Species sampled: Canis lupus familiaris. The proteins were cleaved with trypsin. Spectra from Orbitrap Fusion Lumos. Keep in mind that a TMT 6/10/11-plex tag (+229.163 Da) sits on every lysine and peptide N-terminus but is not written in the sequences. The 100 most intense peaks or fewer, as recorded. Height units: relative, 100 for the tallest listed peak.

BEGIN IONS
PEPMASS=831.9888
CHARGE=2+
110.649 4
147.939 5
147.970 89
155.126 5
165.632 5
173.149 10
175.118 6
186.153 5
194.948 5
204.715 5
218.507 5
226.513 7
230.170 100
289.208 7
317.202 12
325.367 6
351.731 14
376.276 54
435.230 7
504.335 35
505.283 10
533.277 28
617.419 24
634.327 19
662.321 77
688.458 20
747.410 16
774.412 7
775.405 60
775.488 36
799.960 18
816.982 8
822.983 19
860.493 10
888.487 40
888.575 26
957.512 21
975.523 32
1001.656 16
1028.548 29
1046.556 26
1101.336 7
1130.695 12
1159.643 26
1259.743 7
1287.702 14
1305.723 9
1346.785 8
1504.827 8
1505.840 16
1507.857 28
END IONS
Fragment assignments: y1+ at 376.276; y2+ at 504.335; y3+ at 617.419; y4+ at 688.458; y5+ at 775.488; y6+ at 888.575; y7+ at 1001.656; y8+ at 1130.695; y9+ at 1259.743; y10+ at 1346.785; b1+ at 317.202; b3+ at 533.277; b4+ at 662.321; b5+ at 775.405; b6+ at 888.487; b7+ at 975.523; b8+ at 1046.556; b9+ at 1159.643; b10+ at 1287.702; b7-H2O+ at 957.512; b8-H2O+ at 1028.548; a1+ at 289.208; a3+ at 505.283; a4+ at 634.327; a5+ at 747.410; a6+ at 860.493; prec-H2O++ at 822.983; whole tag at 230.170
Best candidate: SSEELLSALQK (confident, 99%)
Modifications: only the fixed ones; Formula: C67[13C]8H129N15[15N]2O24; Monoisotopic mass: 1661.9605 Da; Precursor error: +1.5 ppm; Matched intensity: 74%; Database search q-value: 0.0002; Protein match: Unconventional myosin-VI (MYO6, A0A8C0MV85); Protein positions: 905-915; Protein's organism: Canis lupus; Residues the ladder does not order: none